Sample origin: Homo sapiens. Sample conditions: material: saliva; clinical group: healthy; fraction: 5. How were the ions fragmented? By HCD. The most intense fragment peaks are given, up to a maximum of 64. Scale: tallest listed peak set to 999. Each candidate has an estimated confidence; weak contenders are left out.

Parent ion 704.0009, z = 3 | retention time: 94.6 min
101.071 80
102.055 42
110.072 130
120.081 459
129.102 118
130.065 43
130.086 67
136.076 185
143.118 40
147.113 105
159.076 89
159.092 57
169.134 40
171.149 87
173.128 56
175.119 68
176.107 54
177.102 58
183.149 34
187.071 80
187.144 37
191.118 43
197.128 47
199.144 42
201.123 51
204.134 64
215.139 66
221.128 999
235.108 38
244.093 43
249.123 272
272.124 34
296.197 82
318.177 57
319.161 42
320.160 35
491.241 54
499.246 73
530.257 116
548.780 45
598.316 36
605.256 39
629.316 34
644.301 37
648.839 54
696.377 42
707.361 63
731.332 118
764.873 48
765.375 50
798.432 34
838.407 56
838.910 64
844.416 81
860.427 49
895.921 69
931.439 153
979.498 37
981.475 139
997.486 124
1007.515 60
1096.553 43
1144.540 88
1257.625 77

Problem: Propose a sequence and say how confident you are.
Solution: TFADFDGVLYHISNPNGDK
Est. probability: 0.99
Other candidates: nothing close

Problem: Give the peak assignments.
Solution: {"imm. H": 110.072, "imm. F": 120.081, "y1-H2O": 129.102, "y1-NH3": 130.086, "imm. Y": 136.076, "y1": 147.113, "internal AD-CO": 159.076, "internal IS-CO": 173.128, "internal AD": 187.071, "internal IS": 201.123, "a2": 221.128, "b2": 249.123, "internal DGV": 272.124, "y3": 319.161, "b3": 320.160, "y9++": 491.241, "y5": 530.257, "y11++": 629.316, "y6": 644.301, "y13++": 707.361, "y7": 731.332, "y14++": 764.873, "y14++ isotope": 765.375, "y15++": 838.407, "y15++ isotope": 838.910, "y8": 844.416, "y16++": 895.921, "y17++": 931.439, "y9": 981.475, "y10": 1144.540, "y11": 1257.625}